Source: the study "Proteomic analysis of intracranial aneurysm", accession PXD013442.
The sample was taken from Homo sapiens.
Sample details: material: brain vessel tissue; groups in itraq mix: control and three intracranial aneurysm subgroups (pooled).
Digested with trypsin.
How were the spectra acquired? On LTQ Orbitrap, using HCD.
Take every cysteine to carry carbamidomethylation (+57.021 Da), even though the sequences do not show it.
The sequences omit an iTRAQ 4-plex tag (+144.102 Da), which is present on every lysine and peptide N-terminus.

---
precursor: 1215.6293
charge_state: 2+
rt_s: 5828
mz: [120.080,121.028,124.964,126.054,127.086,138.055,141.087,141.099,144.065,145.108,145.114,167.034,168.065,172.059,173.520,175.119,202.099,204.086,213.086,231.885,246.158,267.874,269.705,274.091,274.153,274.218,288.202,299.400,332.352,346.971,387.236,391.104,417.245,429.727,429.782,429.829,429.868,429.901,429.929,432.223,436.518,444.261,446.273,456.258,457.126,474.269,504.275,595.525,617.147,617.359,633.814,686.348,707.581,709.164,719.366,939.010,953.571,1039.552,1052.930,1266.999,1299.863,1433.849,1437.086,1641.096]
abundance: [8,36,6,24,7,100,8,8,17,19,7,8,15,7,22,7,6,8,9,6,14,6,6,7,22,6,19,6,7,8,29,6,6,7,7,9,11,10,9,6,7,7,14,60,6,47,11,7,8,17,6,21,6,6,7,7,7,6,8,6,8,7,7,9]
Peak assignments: 175.119 y1, 288.202 y2, 417.245 y3, 504.275 y4, 617.359 y5, 274.153 b1, 387.236 b2, 474.269 b3, 686.348 b5, 456.258 b3-H2O, 246.158 a1, 446.273 a3, 145.108 whole tag
Matches:
1. EISPDTTLLDLQNNDISELR (90%)
Cleavages seen: 9 of 19
From protein: Biglycan (BGN, P21810)
Position in protein: 87-106
Protein's organism: Homo sapiens
Precursor neutral mass: 2429.244 Da
Order not fixed by the main ion series: P4-D5, T6-D15